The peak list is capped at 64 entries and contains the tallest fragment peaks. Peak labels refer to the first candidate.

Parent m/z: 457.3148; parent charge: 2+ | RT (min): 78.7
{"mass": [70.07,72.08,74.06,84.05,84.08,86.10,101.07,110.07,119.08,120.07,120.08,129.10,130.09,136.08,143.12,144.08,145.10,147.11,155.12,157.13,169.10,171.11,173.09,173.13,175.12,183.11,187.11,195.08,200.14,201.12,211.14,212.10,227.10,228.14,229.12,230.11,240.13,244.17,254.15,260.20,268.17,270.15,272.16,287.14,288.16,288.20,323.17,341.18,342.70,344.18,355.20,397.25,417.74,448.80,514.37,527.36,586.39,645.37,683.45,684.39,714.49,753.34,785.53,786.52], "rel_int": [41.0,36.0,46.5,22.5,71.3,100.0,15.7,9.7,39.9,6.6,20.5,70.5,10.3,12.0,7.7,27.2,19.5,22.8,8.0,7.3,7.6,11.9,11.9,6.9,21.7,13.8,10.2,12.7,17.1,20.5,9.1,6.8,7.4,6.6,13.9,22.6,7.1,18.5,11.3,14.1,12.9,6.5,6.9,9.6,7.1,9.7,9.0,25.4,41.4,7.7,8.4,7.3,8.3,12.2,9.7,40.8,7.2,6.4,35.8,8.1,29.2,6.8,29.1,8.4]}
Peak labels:
* 175.12 = y1
* 288.20 = y2
* 514.37 = y4
* 714.49 = y6
* 785.53 = y7
* 200.14 = b2
* 183.11 = b2-17
* 270.15 = b3-17
* 254.15 = internal-ASI-18
* 272.16 = internal-ASI
* 84.08 = imm K-17
* 86.10 = imm L/I
Hits:
1. KASILLIR | confident
Modified residues: none
Formula: C42H80N12O10
Precursor error: +3.3 ppm
Protein: HORMA domain-containing protein 1 (Hormad1, Q9D5T7)

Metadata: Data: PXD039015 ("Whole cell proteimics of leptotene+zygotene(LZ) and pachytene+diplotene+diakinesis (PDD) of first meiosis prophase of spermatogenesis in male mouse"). The origin of the sample is Mus musculus. Cleavage enzyme: trypsin. Tandem mass spectra were obtained on Q Exactive Plus by means of HCD fragmentation.